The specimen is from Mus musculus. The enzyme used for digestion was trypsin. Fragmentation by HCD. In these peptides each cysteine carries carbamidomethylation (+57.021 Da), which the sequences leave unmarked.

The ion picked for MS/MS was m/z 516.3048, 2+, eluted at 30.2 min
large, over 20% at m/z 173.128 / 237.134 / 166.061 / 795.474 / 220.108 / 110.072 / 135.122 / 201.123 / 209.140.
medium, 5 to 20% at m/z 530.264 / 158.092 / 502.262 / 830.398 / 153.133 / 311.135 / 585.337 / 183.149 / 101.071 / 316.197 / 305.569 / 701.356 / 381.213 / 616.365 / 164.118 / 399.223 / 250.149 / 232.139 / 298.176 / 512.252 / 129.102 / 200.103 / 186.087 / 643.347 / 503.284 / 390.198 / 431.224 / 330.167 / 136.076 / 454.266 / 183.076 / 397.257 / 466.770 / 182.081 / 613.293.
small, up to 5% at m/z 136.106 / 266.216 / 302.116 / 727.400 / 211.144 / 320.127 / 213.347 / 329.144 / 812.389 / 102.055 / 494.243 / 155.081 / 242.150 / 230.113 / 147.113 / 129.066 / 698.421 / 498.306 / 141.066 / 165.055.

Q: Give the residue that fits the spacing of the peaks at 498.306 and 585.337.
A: Here the gap is 87.031, a match for serine (S) with its residue mass of 87.032.

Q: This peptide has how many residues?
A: 9 amino acid residues.

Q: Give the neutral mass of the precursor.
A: Multiplying (m/z − 1.00728) by 2 gives a neutral mass of 1030.595 Da.

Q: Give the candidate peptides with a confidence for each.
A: VHPISTMIK(+6.02)
Confidence: confident, 99%

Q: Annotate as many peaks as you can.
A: 110.072 -> Imm-H | 135.122 -> y1-18 | 136.106 -> y1-17 | 153.133 -> y1 | 209.140 -> a2 | 237.134 -> b2 | 266.216 -> y2 | 298.176 -> int(PIS) | 302.116 -> int(STM-18) | 320.127 -> int(STM) | 397.257 -> y3 | 399.223 -> int(PIST) | 466.770 -> y8^2+ | 498.306 -> y4 | 530.264 -> int(PISTM) | 585.337 -> y5 | 643.347 -> int(PISTMI) | 698.421 -> y6 | 795.474 -> y7

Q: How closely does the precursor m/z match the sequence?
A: Computed m/z 516.3043, giving +1.0 ppm error.

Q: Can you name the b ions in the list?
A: b2.

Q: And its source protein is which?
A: L-lactate dehydrogenase A chain (Ldha, P06151), residues 270 to 278.